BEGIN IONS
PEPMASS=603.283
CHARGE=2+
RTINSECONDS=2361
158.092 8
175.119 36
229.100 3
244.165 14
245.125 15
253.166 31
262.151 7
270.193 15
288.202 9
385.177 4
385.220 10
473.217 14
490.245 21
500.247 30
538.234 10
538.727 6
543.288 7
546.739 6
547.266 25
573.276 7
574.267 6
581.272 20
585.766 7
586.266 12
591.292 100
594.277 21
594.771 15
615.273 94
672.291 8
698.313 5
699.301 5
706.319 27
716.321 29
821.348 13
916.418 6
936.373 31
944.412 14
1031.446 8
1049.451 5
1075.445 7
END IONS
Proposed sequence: LRDDDTPMSR - confident, 99%
Modifications: none
Chemical formula: C47H80N16O19S
Theoretical neutral mass: 1204.5506 Da
Bond coverage: 8 of 9
Source protein: D-isomer specific 2-hydroxyacid dehydrogenase family protein (SPO0632, Q5LVR8)
Location: 30-39
Organism: Ruegeria pomeroyi
Measured neutral mass: 1204.551 Da
Peak annotations: y5 at 591.292, b5 at 615.273, y1 at 175.119, y8 at 936.373, b2-NH3 at 253.166, b4 at 500.247, b6 at 716.321, y6 at 706.319, p-H2O++ at 594.277, y4 at 490.245, p-NH3++ at 594.771, y2-NH3 at 245.125, b2 at 270.193, b8 at 944.412, y4-NH3 at 473.217, y7 at 821.348, b3 at 385.220, b9 at 1031.446, y1-NH3 at 158.092, y9-NH3 at 1075.445, y5-H2O at 573.276, y2 at 262.151, a8 at 916.418, y9++ at 546.739, y5-NH3 at 574.267, b6-H2O at 698.313, b6-NH3 at 699.301, internal PM at 229.100

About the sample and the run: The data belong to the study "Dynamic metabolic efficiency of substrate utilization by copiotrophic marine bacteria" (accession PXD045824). Species listed for the study: Alteromonas macleodii and Ruegeria pomeroyi DSS-3. Protein digestion was performed with trypsin. Tandem mass spectra were obtained on Orbitrap Fusion.